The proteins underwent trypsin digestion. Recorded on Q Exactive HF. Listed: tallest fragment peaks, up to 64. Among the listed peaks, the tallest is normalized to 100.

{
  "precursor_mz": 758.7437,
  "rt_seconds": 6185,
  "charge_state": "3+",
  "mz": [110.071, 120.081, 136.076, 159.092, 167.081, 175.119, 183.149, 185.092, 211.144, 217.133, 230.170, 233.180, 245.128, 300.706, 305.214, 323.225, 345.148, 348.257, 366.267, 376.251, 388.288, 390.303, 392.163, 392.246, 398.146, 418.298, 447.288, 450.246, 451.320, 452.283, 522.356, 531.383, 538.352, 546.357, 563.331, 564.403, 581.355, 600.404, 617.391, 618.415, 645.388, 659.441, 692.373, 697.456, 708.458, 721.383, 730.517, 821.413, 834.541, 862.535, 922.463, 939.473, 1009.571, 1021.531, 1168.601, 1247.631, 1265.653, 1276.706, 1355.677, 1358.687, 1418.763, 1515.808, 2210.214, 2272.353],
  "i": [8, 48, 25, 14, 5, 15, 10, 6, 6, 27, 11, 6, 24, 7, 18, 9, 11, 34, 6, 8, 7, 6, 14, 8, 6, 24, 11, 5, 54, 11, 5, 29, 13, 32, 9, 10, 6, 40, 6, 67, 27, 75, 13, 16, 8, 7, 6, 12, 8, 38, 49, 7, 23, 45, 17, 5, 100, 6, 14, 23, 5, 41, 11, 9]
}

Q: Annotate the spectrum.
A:
| m/z | ion |
|---|---|
| 175.12 | y1 +R |
| 450.25 | y3 +FQ |
| 563.33 | y4 +L |
| 692.37 | y5 +E |
| 821.41 | y6 +E |
| 922.46 | y7 +T |
| 1021.53 | y8 +V |
| 1168.60 | y9 +F |
| 1265.65 | y10 +P |
| 418.30 | b1 +(tmtpro)-L |
| 531.38 | b2 +L |
| 618.42 | b3 +S |
| 862.54 | b5 +PF |
| 1009.57 | b6 +M(ox) |
| 1247.63 | y10-H2O |
| 600.40 | b3-H2O |
| 697.46 | b4-H2O |
| 390.30 | a1 |
| 834.54 | a5 |
| 167.08 | int SP-H2O |
| 185.09 | int SP |
| 217.13 | int PF-CO |
| 245.13 | int PF |
| 392.16 | int PFM(ox) |
| 120.08 | imm F |
| 305.21 | tag ion |

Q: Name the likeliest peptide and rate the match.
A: (tmtpro)-LLSPFM(ox)PFVTEELFQR, probability 0.99

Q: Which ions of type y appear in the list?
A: y1, y3, y4, y5, y6, y7, y8, y9 and y10.